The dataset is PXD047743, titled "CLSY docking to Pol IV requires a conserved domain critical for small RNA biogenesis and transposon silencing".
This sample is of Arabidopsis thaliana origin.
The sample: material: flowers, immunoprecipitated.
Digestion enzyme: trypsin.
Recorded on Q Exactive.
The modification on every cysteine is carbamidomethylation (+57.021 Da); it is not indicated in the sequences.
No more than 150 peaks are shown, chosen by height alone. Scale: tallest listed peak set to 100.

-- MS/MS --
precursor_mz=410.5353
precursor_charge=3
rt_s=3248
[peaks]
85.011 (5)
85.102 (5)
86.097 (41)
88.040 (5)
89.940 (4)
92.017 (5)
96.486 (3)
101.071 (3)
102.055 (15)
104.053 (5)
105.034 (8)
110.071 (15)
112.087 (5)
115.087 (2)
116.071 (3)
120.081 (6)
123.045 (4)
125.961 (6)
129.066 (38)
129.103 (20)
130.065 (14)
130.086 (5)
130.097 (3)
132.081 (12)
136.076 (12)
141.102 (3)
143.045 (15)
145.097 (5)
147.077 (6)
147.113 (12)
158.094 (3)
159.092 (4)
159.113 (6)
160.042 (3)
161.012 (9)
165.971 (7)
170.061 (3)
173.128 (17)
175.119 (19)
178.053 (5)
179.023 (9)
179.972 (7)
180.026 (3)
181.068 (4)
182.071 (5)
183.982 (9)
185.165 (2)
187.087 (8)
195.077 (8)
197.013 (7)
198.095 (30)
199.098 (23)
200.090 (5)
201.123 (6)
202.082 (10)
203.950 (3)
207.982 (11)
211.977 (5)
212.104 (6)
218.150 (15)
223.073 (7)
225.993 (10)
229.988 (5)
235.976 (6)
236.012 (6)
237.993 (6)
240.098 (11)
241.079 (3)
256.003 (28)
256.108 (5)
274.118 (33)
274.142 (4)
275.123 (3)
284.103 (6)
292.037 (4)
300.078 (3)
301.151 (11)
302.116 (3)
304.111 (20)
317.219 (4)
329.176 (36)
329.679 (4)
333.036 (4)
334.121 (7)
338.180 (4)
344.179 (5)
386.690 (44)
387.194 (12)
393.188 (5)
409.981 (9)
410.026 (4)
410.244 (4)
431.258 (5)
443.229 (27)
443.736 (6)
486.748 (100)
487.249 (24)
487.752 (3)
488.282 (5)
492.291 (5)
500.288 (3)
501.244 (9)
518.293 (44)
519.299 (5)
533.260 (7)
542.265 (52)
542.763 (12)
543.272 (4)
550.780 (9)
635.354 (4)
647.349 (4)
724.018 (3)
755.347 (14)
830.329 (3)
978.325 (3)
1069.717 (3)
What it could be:
#1 EQSLDRYYR (0.99)
Calculated monoisotopic mass: 1228.5836 Da
Precursor mass error: +0.3 ppm
Intensity explained: 39%
Bond coverage: 8 of 8
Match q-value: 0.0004
Neutral mass: 1228.584 Da
Peaks accounted for: y1 = 175.119, y2 = 338.180, y3 = 501.244, y4^2 = 329.176, y5^2 = 386.690, y6^2 = 443.229, y7^2 = 486.748, y8^2 = 550.780, y1-NH3 = 158.094, y5-NH3 = 755.347, y8-NH3^2 = 542.265, b2-H2O = 240.098, b2-NH3 = 241.079, a1 = 102.055, immonium L/I = 86.097, immonium D = 88.040, immonium Q = 101.071, immonium R-NH3 = 112.087, immonium Y = 136.076, y4^2+i = 329.679, y5^2+i = 387.194, y6^2+i = 443.736, y7^2+i = 487.249, y7^2+2i = 487.752, y8-NH3^2+i = 542.763